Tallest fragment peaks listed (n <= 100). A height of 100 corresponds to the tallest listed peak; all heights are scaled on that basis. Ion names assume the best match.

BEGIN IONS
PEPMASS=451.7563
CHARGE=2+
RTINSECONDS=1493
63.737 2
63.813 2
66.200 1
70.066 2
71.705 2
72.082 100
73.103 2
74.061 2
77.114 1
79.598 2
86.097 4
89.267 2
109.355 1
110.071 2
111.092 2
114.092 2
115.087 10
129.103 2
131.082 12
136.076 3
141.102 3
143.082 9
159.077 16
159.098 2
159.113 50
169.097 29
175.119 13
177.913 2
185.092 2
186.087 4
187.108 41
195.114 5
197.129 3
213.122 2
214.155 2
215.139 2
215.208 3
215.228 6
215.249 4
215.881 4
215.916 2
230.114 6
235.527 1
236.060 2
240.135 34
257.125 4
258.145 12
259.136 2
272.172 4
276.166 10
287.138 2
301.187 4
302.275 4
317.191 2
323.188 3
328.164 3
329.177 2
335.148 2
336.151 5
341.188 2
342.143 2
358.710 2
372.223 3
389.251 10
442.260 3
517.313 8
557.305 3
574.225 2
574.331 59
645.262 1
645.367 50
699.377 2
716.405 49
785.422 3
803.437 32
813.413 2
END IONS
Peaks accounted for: y1 +R = 175.119, y2 +T = 276.166, y3 +I = 389.251, y4 +Q = 517.313, y5 +G = 574.331, y6 +A = 645.367, y6^2 = 323.188, y7 +A = 716.405, y7^2 = 358.710, y8 +S = 803.437, b2 +VS = 187.108, b3 +A = 258.145, y3-NH3 = 372.223, y5-NH3 = 557.305, y7-NH3 = 699.377, y8-H2O = 785.422, b2-H2O = 169.097, b3-H2O = 240.135, a2 = 159.113, internal AA-CO = 115.087, internal SA-CO = 131.082, internal AA = 143.082, internal SA = 159.077, internal GQ = 186.087, internal IT-H2O = 197.129, internal IT = 215.139, internal SAA = 230.114, internal AGQ = 257.125, internal SAAG = 287.138, internal AAGQ = 328.164, immonium V = 72.082, immonium T = 74.061, immonium L/I = 86.097
Peptide call: VSAAGQITR (confidence 0.99)
Elemental formula: C37H67N13O13 | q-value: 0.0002 | Protein match: Small ribosomal subunit protein uS5 (Esi_0345_0012, D7FYI4) | Organism: Ectocarpus siliculosus | Order taken from the database: none

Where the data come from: The biological material was derived from Ectocarpus siliculosus. Proteins were subjected to digestion with trypsin. The fragmentation method was HCD, and the measurements were made on Q Exactive HF-X.